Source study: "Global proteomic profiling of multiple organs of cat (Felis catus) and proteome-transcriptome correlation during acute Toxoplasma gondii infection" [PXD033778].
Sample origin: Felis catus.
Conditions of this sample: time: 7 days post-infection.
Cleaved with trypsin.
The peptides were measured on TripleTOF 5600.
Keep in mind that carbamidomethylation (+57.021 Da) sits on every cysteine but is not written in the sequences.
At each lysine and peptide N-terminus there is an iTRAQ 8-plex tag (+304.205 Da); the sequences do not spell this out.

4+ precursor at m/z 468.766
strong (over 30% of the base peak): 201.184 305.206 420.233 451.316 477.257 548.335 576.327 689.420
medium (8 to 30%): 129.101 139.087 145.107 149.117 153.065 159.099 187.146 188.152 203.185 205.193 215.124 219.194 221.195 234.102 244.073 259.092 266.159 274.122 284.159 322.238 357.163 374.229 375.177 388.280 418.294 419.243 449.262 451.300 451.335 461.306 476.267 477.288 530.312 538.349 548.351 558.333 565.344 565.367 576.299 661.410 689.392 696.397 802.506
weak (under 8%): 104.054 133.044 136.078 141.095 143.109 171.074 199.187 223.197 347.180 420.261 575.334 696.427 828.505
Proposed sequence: DGVILCTLMNK
Certainty: 0.99
Formula: C67[13C]14H142N20[15N]2O23S2; Monoisotopic mass: 1871.0470 Da; Bonds covered: 8 of 10; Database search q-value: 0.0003; Protein: Calponin (CNN2, A0ABI8A920); Position in protein: 75-85; Taxon: Felis catus; Measured neutral mass: 1871.035 Da
Peak identities:
mz,ion
451.316,y(1)
565.367,y(2)
696.397,y(3)
420.233,b(1)
477.257,b(2)
576.327,b(3)
689.420,b(4)
802.506,b(5)
689.392,y(9)-H2O 2+
449.262,a(2)
548.335,a(3)
274.122,int(LC)
104.054,Imm-M
133.044,Imm-C(cam)